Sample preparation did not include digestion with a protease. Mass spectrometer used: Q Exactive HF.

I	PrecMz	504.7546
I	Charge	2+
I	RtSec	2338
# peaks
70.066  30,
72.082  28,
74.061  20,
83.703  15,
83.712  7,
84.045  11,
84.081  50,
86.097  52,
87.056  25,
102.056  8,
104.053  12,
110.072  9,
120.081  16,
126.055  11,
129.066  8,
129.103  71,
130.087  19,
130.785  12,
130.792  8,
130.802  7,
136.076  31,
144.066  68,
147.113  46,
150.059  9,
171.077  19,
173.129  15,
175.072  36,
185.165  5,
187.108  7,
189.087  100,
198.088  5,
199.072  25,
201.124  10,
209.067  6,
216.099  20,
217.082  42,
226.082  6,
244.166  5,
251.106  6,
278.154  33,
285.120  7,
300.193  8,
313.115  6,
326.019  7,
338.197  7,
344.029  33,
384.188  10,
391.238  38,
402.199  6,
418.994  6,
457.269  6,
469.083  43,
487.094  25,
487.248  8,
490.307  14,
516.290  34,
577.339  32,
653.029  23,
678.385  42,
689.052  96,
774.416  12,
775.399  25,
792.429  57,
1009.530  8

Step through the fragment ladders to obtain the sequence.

In neutral form, the 2+ precursor at m/z 504.7546 has a mass of 1007.495 Da.

y ions, from the C-terminus, starting at water plus a proton (19.018):
y1 147.113: +128.095 = K
y2 278.154: +131.041 = M
y3 391.238: +113.084 = L/I
y4 490.307: +99.069 = V
y5 577.339: +87.032 = S
y6 678.385: +101.046 = T
y7 792.429: +114.044 = N
MH+ exceeds the last y ion by 216.07, corresponding to perhaps D + T, or E + S (order unknown)

These singly charged ions give only part of the sequence: <216.07>NTSVLMK. L = Leu or Ile.

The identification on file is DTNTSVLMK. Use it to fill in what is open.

Gap 216.07 -> DT (216.075)
Its calculated mass is 1007.496 Da, and the precursor gives 1007.495.

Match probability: 99%
Matched peaks: [(189.087, "a2"), (129.103, "y1-H2O"), (792.429, "y7"), (86.097, "imm L/I"), (84.081, "imm K-NH3"), (147.113, "y1"), (678.385, "y6"), (217.082, "b2"), (391.238, "y3"), (278.154, "y2"), (577.339, "y5"), (72.082, "imm V"), (87.056, "imm N"), (775.399, "y7-NH3"), (199.072, "b2-H2O"), (74.061, "imm T"), (130.087, "y1-NH3"), (490.307, "y4"), (774.416, "y7-H2O"), (104.053, "imm M"), (300.193, "int. SVL"), (402.199, "int. NTSV"), (313.115, "b3-H2O")]